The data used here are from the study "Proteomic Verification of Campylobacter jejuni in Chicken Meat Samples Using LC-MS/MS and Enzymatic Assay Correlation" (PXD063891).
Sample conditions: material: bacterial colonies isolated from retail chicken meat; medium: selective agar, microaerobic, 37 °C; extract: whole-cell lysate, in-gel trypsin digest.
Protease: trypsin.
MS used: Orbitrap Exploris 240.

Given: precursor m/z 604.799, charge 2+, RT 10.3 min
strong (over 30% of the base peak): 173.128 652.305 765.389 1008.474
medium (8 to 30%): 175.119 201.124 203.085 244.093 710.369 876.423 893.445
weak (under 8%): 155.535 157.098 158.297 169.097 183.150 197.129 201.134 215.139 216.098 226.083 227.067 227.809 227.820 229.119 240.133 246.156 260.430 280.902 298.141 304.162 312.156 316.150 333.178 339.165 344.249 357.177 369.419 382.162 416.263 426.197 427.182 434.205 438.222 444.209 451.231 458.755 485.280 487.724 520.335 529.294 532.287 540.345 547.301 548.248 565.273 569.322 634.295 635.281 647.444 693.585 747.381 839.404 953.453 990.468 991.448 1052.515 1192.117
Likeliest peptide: SIDQLSNFER 99%
Modifications: none; Theoretical neutral mass: 1207.5833 Da; Share of listed intensity explained: 79%; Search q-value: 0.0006; Order taken from the database: S1-I2
Ions assigned:
173.128  a2
175.119  y1
201.124  b2
216.098  internal-DQ-CO
229.119  internal-ID
244.093  internal-DQ
298.141  b3-H2O
304.162  y2
316.150  b3
357.177  internal-IDQ
426.197  b4-H2O
427.182  b4-NH3
434.205  y3-NH3
438.222  y7-H2O++
444.209  b4
451.231  y3
548.248  y4-NH3
565.273  y4
634.295  y5-H2O
635.281  y5-NH3
652.305  y5
747.381  y6-H2O
765.389  y6
876.423  y7-NH3
893.445  y7
990.468  y8-H2O
991.448  y8-NH3
1008.474  y8